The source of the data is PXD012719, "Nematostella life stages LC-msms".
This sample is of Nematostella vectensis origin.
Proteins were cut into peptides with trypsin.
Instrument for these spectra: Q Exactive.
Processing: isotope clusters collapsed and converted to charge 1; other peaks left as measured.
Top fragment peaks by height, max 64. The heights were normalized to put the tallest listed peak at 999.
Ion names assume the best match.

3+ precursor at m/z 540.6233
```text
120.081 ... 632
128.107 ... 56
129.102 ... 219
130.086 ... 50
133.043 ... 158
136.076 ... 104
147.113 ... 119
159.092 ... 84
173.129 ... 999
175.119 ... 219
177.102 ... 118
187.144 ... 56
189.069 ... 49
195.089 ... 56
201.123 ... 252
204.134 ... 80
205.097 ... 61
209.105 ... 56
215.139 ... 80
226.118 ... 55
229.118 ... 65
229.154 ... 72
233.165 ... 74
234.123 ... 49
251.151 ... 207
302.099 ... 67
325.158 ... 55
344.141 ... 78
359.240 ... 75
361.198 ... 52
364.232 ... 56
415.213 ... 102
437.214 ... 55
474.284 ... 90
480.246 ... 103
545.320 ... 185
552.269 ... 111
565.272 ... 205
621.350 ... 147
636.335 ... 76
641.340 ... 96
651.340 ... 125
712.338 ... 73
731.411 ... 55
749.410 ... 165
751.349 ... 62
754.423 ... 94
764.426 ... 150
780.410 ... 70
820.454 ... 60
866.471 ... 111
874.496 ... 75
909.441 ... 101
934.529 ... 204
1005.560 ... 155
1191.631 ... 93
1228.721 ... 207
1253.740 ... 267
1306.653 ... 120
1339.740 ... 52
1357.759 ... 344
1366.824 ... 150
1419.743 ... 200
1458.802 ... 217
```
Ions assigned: y1-H2O (129.102), y1-NH3 (130.086), y1 (147.113), a2 (173.129), b2 (201.123), int. DDA (302.099), y3 (415.213), y4 (552.269), y5 (651.340), y6 (764.426), y8 (934.529), y9 (1005.560), y11 (1191.631), y12 (1306.653), y13 (1419.743)
Assignment: SILDDAAGLIVHHMK (confident)
Mass error: -1.3 ppm
Protein match: Paired amphipathic helix protein Sin3a (NEMVEDRAFT_v1g104010, A7S4D8)
Residues: 685-699
Organism: Nematostella vectensis